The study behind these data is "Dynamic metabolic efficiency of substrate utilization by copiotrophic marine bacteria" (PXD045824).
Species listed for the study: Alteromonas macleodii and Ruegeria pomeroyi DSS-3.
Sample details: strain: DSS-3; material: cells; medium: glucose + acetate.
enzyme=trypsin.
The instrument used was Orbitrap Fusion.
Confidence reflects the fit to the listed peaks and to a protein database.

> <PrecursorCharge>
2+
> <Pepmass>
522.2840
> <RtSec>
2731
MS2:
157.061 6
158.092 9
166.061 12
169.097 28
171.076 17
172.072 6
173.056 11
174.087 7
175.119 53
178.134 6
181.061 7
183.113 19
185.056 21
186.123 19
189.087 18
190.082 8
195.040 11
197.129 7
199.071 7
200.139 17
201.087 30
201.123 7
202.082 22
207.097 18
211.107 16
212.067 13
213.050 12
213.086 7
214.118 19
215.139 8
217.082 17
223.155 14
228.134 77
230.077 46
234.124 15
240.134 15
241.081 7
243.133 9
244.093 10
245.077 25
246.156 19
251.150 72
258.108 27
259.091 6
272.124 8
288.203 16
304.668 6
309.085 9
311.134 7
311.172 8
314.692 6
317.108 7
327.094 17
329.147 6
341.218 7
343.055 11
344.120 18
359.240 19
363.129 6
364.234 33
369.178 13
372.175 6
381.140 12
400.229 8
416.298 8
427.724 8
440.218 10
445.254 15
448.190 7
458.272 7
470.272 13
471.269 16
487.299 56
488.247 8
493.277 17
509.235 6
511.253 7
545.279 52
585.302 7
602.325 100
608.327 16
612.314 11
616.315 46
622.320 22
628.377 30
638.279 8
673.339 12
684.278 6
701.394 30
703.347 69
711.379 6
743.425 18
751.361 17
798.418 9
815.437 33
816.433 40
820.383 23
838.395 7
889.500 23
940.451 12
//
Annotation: 175.119 y1 +R; 246.156 y2 +A; 545.279 y7; 616.315 y8 +A; 703.347 y9 +S; 816.433 y10 +L; 228.134 b2 +LN; 341.218 b3 +L; 158.092 y1-NH3; 211.107 b2-NH3; 200.139 a2; 172.072 internal GGG
Possible identities:
  LNLSAGGGGAAR, probability 0.99
Chemical formula: C42H74N16O15 | Precursor error: +1.4 ppm | Explained intensity: 23% | Bond coverage: 6 of 11 | From protein: DNA primase (dnaG, Q5LSL8) | Position in protein: 130-141 | Species: Ruegeria pomeroyi | Residues whose order the peaks leave open: L1-N2, G6-A10
Another precursor seems to contribute: LHLEEESTS [z=2] - 207.097 y2; 251.150 b2; 364.234 b3; 493.277 b4; 622.320 b5; 751.361 b6; 838.395 b7